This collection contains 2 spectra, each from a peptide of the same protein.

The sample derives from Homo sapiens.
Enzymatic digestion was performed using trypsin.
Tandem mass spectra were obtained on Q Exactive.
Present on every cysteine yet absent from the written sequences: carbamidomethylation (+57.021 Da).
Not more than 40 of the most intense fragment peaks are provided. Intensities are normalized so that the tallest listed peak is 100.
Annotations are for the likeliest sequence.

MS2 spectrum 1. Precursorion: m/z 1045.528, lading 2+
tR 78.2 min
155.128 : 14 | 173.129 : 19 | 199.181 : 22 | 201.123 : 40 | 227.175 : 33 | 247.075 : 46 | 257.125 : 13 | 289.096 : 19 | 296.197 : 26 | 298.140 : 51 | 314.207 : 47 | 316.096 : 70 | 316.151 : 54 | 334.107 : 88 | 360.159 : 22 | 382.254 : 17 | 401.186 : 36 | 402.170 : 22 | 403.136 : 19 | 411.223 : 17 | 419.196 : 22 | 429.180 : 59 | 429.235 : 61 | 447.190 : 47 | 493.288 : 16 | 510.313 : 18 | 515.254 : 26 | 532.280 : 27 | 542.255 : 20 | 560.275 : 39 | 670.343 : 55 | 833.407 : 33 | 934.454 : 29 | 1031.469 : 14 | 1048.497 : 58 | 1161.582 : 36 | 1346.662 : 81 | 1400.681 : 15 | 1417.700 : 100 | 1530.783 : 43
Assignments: 155.128 [y1 +K(+8.01)], 382.254 [y3 +NI], 510.313 [y4 +Q], 670.343 [y5 +C], 833.407 [y6 +Y], 934.454 [y7 +T], 1048.497 [y8 +N], 1161.582 [y9 +I], 1346.662 [y11 +GQ], 1417.700 [y12 +A], 1530.783 [y13 +I], 247.075 [b2 +MD], 334.107 [b3 +S], 447.190 [b4 +L], 560.275 [b5 +L], 493.288 [y4-17], 1031.469 [y8-17], 1400.681 [y12-17], 316.096 [b3-18], 429.180 [b4-18], 419.196 [a4], 532.280 [a5], 173.129 [internal SL-28], 199.181 [internal LL-28], 201.123 [internal SL], 227.175 [internal LL], 257.125 [internal AGQ], 289.096 [internal CQ], 296.197 [internal SLL-18], 298.140 [internal DSL-18], 314.207 [internal SLL], 316.151 [internal DSL], 403.136 [internal CQN], 429.235 [internal DSLL]
Call: MDSLLIAGQINTYCQNIK(+8.01) (high, 99%)

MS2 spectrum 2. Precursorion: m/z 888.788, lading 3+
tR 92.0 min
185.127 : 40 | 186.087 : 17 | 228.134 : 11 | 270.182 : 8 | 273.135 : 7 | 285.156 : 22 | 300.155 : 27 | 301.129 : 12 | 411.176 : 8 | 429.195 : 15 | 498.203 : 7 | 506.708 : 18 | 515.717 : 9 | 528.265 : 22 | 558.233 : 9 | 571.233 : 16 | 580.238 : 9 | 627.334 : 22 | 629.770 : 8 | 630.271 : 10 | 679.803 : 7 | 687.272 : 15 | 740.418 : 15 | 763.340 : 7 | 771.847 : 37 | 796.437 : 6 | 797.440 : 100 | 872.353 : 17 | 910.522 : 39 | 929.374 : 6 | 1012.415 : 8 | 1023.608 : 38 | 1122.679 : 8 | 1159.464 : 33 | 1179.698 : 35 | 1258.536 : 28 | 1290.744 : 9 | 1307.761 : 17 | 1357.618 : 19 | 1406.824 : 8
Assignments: 185.127 [y1 +R(+10.01)], 300.155 [y2 +D], 528.265 [y4 +VE], 627.334 [y5 +V], 740.418 [y6 +L], 797.440 [y7 +G], 910.522 [y8 +L], 1023.608 [y9 +L], 1122.679 [y10 +V], 1179.698 [y11 +G], 1307.761 [y12 +Q], 1406.824 [y13 +V], 301.129 [b2 +HY], 429.195 [b3 +Q], 558.233 [b4 +E], 687.272 [b5 +E], 872.353 [b7 +GQ], 929.374 [b8 +G], 515.717 [b9^2 +T], 1159.464 [b10 +E], 580.238 [b10^2], 1258.536 [b11 +V], 629.770 [b11^2], 1357.618 [b12 +V], 771.847 [b14^2 +QG], 1290.744 [y12-17], 411.176 [b3-18], 1012.415 [b9-18], 506.708 [b9-18^2], 571.233 [b10-18^2], 763.340 [b14-17^2], 273.135 [a2], 186.087 [internal GQ], 228.134 [internal VQ], 270.182 [internal GVL], 285.156 [internal VQG], 630.271 [b11^2+i]
Call: HYQEEGQGTEVVQGVLLGLVVEDR(+10.01) (high, 99%)

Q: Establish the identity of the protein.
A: Eukaryotic translation initiation factor 3 subunit H (EIF3H, O15372).

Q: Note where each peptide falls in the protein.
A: HYQEEGQGTEVVQGVLLGLVVEDR (52-75), MDSLLIAGQINTYCQNIK (314-331).

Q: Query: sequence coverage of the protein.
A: 42 out of 352 residues (12%).